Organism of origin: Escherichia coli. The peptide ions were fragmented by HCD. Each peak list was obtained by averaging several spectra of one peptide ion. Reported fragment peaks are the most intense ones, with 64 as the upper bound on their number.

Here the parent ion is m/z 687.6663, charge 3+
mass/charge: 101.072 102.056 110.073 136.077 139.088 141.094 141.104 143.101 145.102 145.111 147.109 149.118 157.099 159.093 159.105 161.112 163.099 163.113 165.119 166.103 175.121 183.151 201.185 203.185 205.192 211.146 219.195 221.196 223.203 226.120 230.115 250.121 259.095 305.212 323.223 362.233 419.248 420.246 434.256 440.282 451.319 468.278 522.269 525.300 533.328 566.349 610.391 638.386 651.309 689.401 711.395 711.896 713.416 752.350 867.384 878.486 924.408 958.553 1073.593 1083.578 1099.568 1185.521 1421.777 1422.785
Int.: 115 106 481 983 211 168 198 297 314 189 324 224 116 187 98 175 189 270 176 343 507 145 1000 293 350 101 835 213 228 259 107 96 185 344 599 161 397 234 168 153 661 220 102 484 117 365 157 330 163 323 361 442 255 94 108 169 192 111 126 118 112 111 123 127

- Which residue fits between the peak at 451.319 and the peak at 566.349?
  A difference of 115.030 is observed; it matches aspartate (D), residue mass 115.027.

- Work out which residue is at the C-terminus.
  Lysine (K)

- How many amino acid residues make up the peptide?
  Peptide length = 12 residues.

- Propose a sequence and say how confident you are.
  [iTRAQ8plex]-GC[Carbamidomethyl]ETN[Deamidated]GFNYFDK[iTRAQ8plex] 99%

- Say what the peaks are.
  * 451.319 = y1
* 566.349 = y2
* 713.416 = y3
* 362.233 = b1
* 522.269 = b2
* 651.309 = b3
* 752.350 = b4
* 867.384 = b5
* 924.408 = b6
* 1185.521 = b8
* 102.056 = immonium E
* 136.077 = immonium Y
* 305.212 = cleaved tag

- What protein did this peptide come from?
  Bifunctional polyhydroxybutyrate synthase / ABC transporter periplasmic binding protein (ydcS, P76108), residues 339 to 350.

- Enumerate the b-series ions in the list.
  b1, b2, b3, b4, b5, b6 and b8.

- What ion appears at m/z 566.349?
  That's y2 at m/z 566.349, in other words the last 2 residues (DK), charge 1+.